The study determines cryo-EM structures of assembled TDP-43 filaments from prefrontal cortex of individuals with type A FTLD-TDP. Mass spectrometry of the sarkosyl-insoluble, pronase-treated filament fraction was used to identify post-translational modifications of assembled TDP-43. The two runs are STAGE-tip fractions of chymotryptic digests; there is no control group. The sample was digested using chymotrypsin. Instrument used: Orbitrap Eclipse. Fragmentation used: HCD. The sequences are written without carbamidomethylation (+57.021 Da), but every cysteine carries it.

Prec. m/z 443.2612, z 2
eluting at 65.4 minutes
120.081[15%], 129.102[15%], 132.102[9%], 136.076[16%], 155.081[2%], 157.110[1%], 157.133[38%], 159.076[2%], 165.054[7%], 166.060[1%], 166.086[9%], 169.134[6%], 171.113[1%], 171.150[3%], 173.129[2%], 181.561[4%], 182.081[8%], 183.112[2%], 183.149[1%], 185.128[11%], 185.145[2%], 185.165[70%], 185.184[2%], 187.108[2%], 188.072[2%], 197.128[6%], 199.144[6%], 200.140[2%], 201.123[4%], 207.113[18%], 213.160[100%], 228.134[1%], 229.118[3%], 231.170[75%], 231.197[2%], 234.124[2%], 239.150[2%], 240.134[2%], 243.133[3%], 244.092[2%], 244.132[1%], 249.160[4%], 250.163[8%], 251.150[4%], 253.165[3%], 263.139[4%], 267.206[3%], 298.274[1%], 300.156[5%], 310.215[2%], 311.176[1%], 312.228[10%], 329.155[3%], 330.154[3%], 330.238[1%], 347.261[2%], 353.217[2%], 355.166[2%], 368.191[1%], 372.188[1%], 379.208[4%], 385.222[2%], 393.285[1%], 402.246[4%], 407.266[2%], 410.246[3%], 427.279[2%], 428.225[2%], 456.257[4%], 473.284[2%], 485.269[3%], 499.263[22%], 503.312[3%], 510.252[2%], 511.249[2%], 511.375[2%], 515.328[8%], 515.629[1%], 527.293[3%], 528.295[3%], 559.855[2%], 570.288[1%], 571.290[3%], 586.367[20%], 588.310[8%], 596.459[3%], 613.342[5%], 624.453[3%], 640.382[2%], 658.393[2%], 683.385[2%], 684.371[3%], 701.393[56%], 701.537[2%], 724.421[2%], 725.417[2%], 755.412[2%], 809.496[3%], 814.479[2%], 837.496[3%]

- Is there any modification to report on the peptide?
  No reportable modification.

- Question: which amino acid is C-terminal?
  Leucine or isoleucine, written L/I.

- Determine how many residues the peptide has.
  The peptide is 8 residues long.

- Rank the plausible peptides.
  ALDALRNL
P(correct): 99%

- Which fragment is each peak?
  y(1)	132.102
a(2)	157.133
b(2)	185.128
y(2)-H2O	228.134
y(2)-NH3	229.118
b(3)	300.156
y(3)-NH3	385.222
y(3)	402.246
internal DALR	456.257
y(4)	515.328
y(5)	586.367
b(6)	640.382
y(6)-H2O	683.385
y(6)-NH3	684.371
y(6)	701.393
y(7)	814.479